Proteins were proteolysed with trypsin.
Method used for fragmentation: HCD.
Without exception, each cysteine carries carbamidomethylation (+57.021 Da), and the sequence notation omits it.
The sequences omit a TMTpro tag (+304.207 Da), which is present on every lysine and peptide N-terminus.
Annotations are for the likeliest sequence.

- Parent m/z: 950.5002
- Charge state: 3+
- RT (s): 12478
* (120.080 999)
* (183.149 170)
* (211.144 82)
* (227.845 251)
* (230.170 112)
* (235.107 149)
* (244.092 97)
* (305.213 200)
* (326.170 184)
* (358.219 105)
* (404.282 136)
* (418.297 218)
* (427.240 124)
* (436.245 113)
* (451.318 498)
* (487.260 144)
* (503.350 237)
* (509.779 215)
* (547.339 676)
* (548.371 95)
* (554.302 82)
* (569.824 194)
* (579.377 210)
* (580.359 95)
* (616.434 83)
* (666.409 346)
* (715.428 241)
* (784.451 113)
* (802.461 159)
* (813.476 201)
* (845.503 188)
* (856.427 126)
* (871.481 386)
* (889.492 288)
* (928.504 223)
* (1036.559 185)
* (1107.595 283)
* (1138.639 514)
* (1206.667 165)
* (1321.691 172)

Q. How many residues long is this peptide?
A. A total of 20 residues.

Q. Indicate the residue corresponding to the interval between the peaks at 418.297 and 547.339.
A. A residue mass of 129.043, that of glutamate (E), matches the observed gap of 129.042.

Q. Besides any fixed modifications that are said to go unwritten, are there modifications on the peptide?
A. None to report.

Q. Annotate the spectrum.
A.
  120.08 Imm-F
  547.34 b2
  1138.64 y7
  451.32 y1
  871.48 b6-H2O
  666.41 y3
  889.49 b6
  1107.60 b8
  715.43 b4
  928.50 y5
  418.30 b1
  579.38 y2
  813.48 y4
  305.21 intact tag
  569.82 y7++
  1036.56 b7
  326.17 internal-PLD
  1321.69 b10
  183.15 internal-PL-CO
  1206.67 b9
  802.46 b5
  235.11 internal-SF
  784.45 b5-H2O
  244.09 internal-NE
  211.14 internal-PL

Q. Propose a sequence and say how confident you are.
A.
1. LEPASSFAVDFNEPLDFSQK | 99%

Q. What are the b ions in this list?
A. b1, b2, b4, b5, b6, b7, b8, b9 and b10.

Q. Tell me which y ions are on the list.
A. y1, y2, y3, y4, y5 and y7.